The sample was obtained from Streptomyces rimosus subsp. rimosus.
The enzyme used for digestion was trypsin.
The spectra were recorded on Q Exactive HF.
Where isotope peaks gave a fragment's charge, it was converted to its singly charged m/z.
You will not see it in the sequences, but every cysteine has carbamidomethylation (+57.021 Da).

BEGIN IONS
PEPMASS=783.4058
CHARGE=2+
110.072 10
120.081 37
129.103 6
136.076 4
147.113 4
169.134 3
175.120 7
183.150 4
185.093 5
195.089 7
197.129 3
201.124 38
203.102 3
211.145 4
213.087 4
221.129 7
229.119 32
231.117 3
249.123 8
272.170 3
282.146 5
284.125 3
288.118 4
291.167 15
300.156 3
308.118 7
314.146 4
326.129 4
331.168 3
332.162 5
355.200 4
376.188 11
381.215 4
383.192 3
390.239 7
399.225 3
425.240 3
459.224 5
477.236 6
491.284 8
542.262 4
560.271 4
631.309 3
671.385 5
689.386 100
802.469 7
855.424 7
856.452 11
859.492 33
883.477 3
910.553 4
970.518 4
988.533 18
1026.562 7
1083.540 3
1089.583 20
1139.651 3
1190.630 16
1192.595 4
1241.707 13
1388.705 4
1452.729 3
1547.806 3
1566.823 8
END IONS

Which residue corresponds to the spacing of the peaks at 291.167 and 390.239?
The gap amounts to 99.072; the matching residue is valine (V) at residue mass 99.068.

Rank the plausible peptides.
DIFTTEGIPTTVGSK - 99%

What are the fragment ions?
| m/z | ion |
|---|---|
| 120.081 | imm. F |
| 129.103 | y1-H2O |
| 147.113 | y1 |
| 183.150 | internal-IP-CO |
| 185.093 | internal-TT-H2O |
| 201.124 | a2 |
| 203.102 | internal-TT |
| 211.145 | internal-IP |
| 221.129 | internal-FT-CO |
| 229.119 | b2 |
| 249.123 | internal-FT |
| 282.146 | internal-EGI-H2O |
| 288.118 | internal-TEG |
| 291.167 | y3 |
| 300.156 | internal-EGI |
| 376.188 | b3 |
| 390.239 | y4 |
| 399.225 | internal-PTTV |
| 459.224 | b4-H2O |
| 477.236 | b4 |
| 491.284 | y5 |
| 560.271 | b5-H2O |
| 689.386 | y7 |
| 802.469 | y8 |
| 859.492 | y9 |
| 970.518 | y10-H2O |
| 988.533 | y10 |
| 1089.583 | y11 |
| 1190.630 | y12 |

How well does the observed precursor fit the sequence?
By calculation the m/z is 783.4065, which means an error of -0.9 ppm.

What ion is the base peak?
Ion y7 is the peak at m/z 689.386: the last 7 residues (PTTVGSK), charge 1+.

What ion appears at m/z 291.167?
mz=291.167; ion=y3; description=the last 3 residues (GSK), charge 1+